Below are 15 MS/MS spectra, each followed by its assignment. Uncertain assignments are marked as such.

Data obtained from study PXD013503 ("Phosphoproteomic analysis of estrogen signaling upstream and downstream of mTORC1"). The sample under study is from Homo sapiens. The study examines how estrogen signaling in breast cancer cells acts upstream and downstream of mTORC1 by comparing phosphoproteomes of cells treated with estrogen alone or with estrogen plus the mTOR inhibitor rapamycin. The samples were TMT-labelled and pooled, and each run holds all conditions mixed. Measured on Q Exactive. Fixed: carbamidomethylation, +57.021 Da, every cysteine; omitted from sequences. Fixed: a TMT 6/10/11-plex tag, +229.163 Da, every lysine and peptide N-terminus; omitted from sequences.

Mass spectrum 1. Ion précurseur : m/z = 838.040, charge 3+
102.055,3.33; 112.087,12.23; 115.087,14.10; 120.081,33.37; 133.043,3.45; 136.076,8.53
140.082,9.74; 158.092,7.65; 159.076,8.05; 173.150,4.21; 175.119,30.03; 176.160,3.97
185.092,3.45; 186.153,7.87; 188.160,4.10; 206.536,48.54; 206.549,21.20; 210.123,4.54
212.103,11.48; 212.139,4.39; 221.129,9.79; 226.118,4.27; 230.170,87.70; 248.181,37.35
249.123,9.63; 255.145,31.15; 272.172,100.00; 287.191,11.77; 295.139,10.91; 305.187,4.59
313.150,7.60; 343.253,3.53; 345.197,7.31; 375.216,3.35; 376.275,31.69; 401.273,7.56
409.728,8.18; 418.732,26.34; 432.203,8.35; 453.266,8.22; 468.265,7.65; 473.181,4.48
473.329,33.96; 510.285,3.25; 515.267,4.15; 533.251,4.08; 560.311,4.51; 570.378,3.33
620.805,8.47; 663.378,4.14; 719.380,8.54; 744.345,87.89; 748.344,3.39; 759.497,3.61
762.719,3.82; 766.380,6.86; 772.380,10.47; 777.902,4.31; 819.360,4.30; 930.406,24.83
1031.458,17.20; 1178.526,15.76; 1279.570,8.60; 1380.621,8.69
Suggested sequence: none found
Precursor neutral mass: 2511.098 Da

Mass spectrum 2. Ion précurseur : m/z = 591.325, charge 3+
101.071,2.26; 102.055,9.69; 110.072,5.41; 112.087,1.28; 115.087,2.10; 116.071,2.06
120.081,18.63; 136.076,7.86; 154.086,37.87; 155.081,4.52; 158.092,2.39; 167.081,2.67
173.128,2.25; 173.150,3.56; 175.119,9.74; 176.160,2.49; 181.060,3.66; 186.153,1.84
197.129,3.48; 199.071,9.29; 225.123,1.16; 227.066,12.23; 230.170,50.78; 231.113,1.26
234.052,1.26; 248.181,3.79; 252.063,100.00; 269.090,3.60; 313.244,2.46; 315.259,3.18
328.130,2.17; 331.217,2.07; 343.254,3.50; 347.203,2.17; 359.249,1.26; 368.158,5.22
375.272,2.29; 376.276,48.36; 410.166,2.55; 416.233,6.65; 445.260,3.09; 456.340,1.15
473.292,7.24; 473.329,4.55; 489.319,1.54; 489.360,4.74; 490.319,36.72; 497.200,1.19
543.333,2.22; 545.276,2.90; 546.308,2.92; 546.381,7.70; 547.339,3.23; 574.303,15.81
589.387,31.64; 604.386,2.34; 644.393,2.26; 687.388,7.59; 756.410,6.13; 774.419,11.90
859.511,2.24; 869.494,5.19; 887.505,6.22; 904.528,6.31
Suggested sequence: none found
Precursor neutral mass: 1770.953 Da

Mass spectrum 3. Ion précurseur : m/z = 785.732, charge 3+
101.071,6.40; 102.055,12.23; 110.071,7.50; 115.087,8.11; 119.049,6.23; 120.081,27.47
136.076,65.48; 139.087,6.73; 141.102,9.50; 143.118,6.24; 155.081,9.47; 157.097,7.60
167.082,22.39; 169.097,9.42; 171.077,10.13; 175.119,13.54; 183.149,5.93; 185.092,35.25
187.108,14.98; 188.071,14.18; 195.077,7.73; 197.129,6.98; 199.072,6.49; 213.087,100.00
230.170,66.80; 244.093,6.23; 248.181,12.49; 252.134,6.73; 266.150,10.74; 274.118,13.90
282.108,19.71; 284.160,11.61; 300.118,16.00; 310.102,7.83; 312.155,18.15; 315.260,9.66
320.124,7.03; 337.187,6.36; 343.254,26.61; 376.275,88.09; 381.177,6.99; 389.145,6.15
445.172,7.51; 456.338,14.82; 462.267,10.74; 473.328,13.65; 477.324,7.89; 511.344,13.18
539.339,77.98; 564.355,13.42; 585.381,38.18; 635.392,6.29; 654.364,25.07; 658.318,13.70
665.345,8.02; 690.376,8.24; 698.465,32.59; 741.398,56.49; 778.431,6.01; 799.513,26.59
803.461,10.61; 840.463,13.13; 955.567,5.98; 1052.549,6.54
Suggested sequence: LLELTSSYS[Phospho]PDVSDYK
How sure: 0.40
Other possibilities: LLELTS[Phospho]SYSPDVSDYK, probability 0.35; LLELTSS[Phospho]YSPDVSDYK, probability 0.20
The peaks do not settle the modification site.
Precursor neutral mass: 2354.174 Da
Labelled peaks for the first candidate: immonium E (102.055), immonium Y (136.076), int VS-H2O (169.097), int PD-CO (185.092), int VS (187.108), int PD (213.087), whole tag (230.170), int PDV (312.155), a_1 (315.260), b_1 (343.254), y_1 (376.275), b_2 (456.338), y_2 (539.339), b_3 (585.381), y_3 (654.364), b_4 (698.465), y_4 (741.398), b_5 (799.513), y_5 (840.463), b_7-H2O (955.567), y_7 (1052.549)

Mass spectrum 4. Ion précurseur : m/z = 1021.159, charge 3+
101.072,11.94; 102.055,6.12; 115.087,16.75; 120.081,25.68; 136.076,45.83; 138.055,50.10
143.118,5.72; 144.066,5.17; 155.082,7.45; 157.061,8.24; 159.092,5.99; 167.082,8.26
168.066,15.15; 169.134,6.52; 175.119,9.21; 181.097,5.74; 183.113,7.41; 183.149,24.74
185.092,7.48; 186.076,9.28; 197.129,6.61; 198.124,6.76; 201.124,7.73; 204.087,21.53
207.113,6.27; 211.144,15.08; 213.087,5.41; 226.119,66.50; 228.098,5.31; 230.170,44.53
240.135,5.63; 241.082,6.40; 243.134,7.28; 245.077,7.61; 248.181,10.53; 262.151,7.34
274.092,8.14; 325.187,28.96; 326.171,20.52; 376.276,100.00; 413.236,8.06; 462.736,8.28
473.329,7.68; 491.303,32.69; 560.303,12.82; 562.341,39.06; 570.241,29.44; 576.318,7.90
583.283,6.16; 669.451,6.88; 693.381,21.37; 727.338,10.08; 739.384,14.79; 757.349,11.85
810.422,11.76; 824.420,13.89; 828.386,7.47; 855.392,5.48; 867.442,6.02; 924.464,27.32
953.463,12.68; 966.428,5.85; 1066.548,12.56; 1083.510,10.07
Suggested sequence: NS[Phospho]FVASSVPLDEDPQVIEMMADK via the M+1 peak
How sure: 0.90
Other possibilities: nothing close
Theoretical neutral mass: 3059.4638 Da
Explained intensity: 45%
Bonds covered: 9 of 22
Precursor neutral mass: 3060.455 Da (M+1 peak)
Order not shown by the fragments: N1-V4, S6-V16
Labelled peaks: immonium Q (101.072), immonium E (102.055), immonium F (120.081), whole tag (230.170), int PQV (325.187), int PLD (326.171), y_1 (376.276), b_2-H3PO4 (413.236), y_2 (491.303), b_3-H3PO4 (560.303), y_3 (562.341), int PLDED (570.241), y_4 (693.381), b_4 (757.349), y_5 (824.420), b_5 (828.386), y_6 (953.463), y_7 (1066.548), b_8-H2O (1083.510)

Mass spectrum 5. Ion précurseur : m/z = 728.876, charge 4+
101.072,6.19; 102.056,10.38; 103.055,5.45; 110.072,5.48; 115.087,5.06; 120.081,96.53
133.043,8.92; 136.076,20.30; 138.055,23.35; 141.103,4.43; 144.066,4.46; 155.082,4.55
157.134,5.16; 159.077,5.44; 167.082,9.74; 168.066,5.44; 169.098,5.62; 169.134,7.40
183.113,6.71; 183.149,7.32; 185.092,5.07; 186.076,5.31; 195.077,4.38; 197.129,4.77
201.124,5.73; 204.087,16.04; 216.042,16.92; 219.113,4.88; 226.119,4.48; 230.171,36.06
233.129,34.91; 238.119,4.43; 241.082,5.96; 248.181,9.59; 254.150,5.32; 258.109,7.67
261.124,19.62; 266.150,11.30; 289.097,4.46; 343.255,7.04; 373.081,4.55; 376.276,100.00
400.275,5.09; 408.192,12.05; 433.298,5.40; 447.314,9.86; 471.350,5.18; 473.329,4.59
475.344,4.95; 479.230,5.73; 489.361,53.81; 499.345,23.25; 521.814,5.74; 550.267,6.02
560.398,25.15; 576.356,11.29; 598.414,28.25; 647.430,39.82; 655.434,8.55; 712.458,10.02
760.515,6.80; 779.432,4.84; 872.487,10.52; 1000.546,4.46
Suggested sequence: unassigned
Precursor neutral mass: 2911.475 Da

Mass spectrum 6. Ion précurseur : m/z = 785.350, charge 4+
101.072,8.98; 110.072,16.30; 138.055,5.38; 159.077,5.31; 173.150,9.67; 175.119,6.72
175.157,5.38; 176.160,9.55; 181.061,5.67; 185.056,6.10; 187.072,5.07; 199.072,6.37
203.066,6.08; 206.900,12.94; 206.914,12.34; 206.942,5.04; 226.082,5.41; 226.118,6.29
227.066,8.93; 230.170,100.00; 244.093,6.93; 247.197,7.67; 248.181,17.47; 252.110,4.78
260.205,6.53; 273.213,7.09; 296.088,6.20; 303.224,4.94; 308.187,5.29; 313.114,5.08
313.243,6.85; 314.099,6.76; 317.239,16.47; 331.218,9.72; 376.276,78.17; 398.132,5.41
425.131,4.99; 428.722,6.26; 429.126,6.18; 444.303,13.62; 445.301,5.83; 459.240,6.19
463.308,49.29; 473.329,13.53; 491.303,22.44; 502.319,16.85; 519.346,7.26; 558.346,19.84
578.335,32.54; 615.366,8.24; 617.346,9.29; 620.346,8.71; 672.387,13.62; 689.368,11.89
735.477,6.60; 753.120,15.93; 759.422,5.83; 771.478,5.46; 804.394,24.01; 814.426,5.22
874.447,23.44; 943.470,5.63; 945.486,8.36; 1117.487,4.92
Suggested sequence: not identified
Precursor neutral mass: 3137.371 Da

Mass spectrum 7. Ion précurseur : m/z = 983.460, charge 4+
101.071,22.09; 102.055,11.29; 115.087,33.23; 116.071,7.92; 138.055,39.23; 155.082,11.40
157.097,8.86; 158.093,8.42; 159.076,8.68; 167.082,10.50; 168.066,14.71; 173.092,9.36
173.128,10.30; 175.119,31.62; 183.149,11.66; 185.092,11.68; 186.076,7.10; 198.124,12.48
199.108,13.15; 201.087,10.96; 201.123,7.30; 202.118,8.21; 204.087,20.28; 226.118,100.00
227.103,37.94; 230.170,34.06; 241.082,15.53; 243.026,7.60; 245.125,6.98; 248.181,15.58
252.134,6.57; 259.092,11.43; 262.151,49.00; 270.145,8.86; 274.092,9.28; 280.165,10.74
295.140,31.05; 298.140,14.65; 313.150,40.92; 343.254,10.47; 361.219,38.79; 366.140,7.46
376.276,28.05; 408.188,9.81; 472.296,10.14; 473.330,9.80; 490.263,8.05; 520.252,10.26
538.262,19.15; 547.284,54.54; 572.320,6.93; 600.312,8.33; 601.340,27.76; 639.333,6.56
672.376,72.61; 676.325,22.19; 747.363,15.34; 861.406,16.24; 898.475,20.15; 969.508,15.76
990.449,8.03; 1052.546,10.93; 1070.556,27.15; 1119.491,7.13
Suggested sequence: unknown
Precursor neutral mass: 3929.811 Da

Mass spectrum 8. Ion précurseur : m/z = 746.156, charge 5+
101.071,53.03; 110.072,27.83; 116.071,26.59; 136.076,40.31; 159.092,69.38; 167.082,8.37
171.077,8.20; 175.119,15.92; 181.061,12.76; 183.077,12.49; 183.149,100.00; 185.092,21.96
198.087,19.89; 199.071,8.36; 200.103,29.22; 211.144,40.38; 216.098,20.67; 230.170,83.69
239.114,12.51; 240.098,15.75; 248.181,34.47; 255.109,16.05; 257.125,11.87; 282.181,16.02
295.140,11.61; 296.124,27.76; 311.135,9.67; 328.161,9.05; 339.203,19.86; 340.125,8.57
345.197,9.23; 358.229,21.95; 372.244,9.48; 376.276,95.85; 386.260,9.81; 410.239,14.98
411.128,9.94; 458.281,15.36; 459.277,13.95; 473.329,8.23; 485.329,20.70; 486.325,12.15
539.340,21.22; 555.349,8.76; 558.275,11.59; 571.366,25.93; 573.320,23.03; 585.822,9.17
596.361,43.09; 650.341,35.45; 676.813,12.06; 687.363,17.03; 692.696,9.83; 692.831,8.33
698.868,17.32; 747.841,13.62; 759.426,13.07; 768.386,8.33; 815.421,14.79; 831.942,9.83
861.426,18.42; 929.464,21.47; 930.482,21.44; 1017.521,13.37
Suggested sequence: unknown
Precursor neutral mass: 3725.744 Da

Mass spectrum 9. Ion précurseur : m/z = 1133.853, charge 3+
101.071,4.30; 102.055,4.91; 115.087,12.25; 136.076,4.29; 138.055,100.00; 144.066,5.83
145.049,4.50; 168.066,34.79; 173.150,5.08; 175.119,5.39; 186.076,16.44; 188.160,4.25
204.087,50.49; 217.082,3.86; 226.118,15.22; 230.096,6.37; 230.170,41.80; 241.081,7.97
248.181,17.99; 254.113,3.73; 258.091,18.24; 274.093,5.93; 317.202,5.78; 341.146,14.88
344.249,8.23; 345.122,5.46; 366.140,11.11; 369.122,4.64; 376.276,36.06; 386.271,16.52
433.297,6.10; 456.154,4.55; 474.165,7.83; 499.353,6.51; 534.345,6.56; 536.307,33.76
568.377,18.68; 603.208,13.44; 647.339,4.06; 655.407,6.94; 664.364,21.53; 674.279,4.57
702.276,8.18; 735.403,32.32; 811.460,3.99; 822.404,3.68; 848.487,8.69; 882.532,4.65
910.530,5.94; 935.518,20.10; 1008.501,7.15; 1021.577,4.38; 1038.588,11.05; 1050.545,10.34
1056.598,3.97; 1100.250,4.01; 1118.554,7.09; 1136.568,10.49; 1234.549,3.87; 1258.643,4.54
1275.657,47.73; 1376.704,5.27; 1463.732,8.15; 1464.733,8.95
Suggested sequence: unidentified
Precursor neutral mass: 3398.537 Da

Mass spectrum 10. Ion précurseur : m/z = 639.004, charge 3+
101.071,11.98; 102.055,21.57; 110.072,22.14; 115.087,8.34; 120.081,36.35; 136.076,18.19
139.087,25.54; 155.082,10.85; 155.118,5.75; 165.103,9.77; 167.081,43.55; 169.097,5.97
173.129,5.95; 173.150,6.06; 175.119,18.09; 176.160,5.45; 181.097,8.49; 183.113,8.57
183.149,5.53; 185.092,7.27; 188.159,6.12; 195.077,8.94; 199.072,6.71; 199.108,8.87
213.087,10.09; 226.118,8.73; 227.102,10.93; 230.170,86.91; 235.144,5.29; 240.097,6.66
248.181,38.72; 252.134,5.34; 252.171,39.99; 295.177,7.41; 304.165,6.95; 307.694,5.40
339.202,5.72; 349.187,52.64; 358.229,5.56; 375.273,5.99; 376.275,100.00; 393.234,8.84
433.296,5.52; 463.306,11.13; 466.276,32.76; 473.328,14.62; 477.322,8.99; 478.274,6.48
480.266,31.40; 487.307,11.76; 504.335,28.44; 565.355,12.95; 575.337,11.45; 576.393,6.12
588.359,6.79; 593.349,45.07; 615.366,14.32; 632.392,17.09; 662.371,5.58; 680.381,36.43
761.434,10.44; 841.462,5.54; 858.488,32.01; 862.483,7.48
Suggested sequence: YSISLS[Phospho]PPEQQK
How sure: 0.99
Other possibilities: nothing close
Theoretical neutral mass: 1913.9905 Da
Explained intensity: 48%
Bonds covered: 10 of 11
Precursor neutral mass: 1913.990 Da
Order not shown by the fragments: L5-S6
Labelled peaks: immonium Q (101.071), immonium E (102.055), immonium Y (136.076), whole tag (230.170), y_1 (376.275), b_1 (393.234), y_6 2+ (478.274), b_2 (480.266), y_2-NH3 (487.307), y_2 (504.335), a_3 (565.355), b_3-H2O (575.337), b_3 (593.349), y_3-NH3 (615.366), y_3 (632.392), b_4-H2O (662.371), b_4 (680.381), y_4 (761.434), y_5-NH3 (841.462), y_5 (858.488), b_6-H3PO4 (862.483)

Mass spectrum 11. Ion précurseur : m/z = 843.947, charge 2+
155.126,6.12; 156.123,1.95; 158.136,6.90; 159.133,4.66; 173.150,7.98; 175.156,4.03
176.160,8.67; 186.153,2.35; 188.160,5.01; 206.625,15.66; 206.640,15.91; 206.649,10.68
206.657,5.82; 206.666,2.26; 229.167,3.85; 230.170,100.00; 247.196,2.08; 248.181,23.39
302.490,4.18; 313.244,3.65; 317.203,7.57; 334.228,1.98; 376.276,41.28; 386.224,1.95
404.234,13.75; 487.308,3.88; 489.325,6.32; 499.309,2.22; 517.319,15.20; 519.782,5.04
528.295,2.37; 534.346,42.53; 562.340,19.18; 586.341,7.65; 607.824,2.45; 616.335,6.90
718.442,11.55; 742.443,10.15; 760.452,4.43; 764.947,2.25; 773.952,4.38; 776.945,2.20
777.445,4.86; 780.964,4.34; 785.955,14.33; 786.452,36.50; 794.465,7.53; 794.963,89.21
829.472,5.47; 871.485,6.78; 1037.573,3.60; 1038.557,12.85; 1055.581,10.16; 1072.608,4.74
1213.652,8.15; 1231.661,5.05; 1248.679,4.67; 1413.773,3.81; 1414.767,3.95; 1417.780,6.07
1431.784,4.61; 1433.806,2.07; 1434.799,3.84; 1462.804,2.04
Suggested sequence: SSLS[Phospho]RERGEK
How sure: 0.99
Other possibilities: nothing close
Theoretical neutral mass: 1685.8867 Da
Explained intensity: 51%
Bonds covered: 6 of 9
Precursor neutral mass: 1685.879 Da
Order not shown by the fragments: S4-E6, G8-E9
Labelled peaks: whole tag (230.170), b_1 (317.203), y_1 (376.276), b_2-H2O (386.224), b_2 (404.234), y_2-H2O (487.308), a_3 (489.325), b_3-H2O (499.309), b_3 (517.319), y_3 (562.340), b_4-H3PO4 (586.341), y_4 (718.442), b_5-H3PO4 (742.443), precursor-H3PO4 2+ (794.963), y_5-H2O (829.472), b_6-H3PO4 (871.485), y_7-H3PO4 (1072.608), b_9-H3PO4 (1213.652)

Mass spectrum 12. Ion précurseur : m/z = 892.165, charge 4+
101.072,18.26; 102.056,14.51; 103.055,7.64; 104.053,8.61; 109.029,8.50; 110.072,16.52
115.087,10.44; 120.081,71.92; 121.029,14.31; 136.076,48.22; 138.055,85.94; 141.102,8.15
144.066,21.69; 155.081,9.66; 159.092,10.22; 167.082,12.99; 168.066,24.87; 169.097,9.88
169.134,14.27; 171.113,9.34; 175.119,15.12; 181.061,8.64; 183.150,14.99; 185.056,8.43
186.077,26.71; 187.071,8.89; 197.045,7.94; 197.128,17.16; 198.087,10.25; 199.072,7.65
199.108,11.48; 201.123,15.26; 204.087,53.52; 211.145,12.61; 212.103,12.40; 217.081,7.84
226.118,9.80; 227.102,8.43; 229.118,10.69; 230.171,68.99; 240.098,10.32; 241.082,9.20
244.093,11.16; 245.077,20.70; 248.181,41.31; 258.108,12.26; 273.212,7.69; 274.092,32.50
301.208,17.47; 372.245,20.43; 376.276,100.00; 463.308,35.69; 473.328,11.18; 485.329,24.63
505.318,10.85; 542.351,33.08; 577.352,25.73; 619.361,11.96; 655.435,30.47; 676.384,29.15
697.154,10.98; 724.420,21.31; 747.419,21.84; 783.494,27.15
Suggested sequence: no confident match
Precursor neutral mass: 3564.631 Da

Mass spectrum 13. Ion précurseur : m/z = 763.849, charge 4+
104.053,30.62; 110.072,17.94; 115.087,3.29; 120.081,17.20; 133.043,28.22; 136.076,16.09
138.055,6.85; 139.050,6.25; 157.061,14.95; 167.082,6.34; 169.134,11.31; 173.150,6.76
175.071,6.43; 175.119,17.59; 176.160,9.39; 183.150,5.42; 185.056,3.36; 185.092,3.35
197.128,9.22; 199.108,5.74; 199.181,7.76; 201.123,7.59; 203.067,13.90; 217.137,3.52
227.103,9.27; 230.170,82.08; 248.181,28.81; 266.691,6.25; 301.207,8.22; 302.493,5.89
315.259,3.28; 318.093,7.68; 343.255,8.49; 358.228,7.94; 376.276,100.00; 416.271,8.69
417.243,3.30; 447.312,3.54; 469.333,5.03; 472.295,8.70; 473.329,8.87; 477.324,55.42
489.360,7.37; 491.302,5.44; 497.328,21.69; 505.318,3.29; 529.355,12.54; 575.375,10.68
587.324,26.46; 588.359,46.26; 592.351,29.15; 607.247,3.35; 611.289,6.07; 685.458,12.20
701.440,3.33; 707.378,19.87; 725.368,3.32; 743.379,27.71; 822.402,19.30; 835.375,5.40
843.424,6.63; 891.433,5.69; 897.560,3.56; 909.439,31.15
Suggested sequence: no confident match
Precursor neutral mass: 3051.367 Da

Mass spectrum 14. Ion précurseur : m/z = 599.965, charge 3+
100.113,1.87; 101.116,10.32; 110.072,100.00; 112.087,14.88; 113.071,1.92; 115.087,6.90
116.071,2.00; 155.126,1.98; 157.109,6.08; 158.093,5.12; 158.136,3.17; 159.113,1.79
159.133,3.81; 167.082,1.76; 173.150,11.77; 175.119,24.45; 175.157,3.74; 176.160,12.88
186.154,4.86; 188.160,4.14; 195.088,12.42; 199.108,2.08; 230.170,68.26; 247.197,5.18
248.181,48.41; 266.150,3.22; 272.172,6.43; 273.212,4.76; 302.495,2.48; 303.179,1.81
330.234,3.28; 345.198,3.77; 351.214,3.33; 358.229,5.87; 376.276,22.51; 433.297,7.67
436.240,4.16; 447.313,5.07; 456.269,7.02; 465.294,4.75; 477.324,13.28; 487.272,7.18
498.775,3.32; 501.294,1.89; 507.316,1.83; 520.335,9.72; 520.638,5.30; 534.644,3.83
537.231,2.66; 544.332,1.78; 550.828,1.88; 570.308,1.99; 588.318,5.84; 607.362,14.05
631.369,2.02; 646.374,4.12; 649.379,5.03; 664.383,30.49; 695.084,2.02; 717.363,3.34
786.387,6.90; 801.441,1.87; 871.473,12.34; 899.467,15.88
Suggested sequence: QETES[Phospho]LHGSSGK
How sure: 0.98
Other possibilities: nothing close
Theoretical neutral mass: 1796.8712 Da
Explained intensity: 50%
Bonds covered: 9 of 11
Precursor neutral mass: 1796.873 Da
Order not shown by the fragments: S5-L6
Labelled peaks: immonium H (110.072), whole tag (230.170), a_1 (330.234), b_1 (358.229), y_1 (376.276), y_2 (433.297), b_2 (487.272), b_3-H2O (570.308), b_3 (588.318), y_4 (607.362), y_5-H2O (646.374), y_5 (664.383), b_4 (717.363), b_5-H3PO4 (786.387), y_6 (801.441), b_6-H3PO4 (899.467)

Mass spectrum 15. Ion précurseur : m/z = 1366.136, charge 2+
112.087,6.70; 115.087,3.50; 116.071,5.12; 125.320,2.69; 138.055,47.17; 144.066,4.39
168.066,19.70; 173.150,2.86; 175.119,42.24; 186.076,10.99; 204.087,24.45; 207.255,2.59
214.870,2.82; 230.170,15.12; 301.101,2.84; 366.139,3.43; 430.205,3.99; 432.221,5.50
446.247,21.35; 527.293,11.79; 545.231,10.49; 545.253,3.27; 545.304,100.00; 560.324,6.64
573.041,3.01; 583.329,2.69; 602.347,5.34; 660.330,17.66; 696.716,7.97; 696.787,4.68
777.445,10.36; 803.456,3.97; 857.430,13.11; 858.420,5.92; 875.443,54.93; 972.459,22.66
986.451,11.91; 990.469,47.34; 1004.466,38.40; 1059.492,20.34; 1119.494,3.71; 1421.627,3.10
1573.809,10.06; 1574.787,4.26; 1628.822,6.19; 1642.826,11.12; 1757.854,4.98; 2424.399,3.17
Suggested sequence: TDRGTDDS[Phospho]PKDSQEDLQER via the M+1 peak
How sure: 0.99
Other possibilities: nothing close
Theoretical neutral mass: 2729.2547 Da
Explained intensity: 73%
Bonds covered: 11 of 18
Precursor neutral mass: 2730.257 Da (M+1 peak)
Order not shown by the fragments: T1-D2, G4-D6, P9-K10, S12-E14, Q17-E18
Labelled peaks: immonium R-NH3 (112.087), y_1 (175.119), whole tag (230.170), int DRGT (430.205), y_3 (432.221), b_2 (446.247), y_4-H2O (527.293), y_4 (545.304), int KDS (560.324), b_3 (602.347), y_5 (660.330), b_6-H2O (857.430), b_6-NH3 (858.420), b_6 (875.443), b_7-H2O (972.459), y_8-H2O (986.451), b_7 (990.469), y_8 (1004.466), b_8-H3PO4 (1059.492), y_9 (1119.494), y_11 (1573.809), y_11 isotope (1574.787), b_11-H3PO4 (1628.822), y_12-H3PO4 (1642.826), y_13-H3PO4 (1757.854)